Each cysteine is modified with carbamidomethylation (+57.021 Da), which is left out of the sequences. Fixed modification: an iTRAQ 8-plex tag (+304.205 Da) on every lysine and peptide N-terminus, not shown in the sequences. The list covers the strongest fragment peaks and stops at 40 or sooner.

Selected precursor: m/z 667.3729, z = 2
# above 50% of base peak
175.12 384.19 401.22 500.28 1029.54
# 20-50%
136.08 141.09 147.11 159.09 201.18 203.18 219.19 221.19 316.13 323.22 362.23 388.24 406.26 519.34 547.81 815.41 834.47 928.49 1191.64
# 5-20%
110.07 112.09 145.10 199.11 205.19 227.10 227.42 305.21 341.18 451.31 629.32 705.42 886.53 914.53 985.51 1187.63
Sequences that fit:
- TIWEVPER	99%
Precursor error: -2.4 ppm
Backbone bonds with an ion: 6 of 7
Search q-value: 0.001
Annotated peaks:
112.09  immonium R-17
159.09  immonium W
175.12  y1
199.11  internal PE-28
227.10  internal PE
316.13  internal WE
384.19  y3-17
401.22  y3
406.26  b1
500.28  y4
519.34  b2
629.32  y5
705.42  b3
815.41  y6
834.47  b4
928.49  y7

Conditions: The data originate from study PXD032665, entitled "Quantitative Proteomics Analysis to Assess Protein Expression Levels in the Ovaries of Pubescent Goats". The sample was sourced from Capra hircus. The study compares ovarian protein abundance between prepubertal and pubertal goats of an indigenous breed to find proteins linked to puberty onset. Left ovaries from three prepubertal and three pubertal goats were labelled with iTRAQ, pooled and analysed together by LC-MS/MS. The sample: strain: Anhui white goat; material: ovary; itraq mix: prepubertal and pubertal ovaries. Proteolysis was carried out with trypsin. Mass spectrometer used: Q Exactive HF.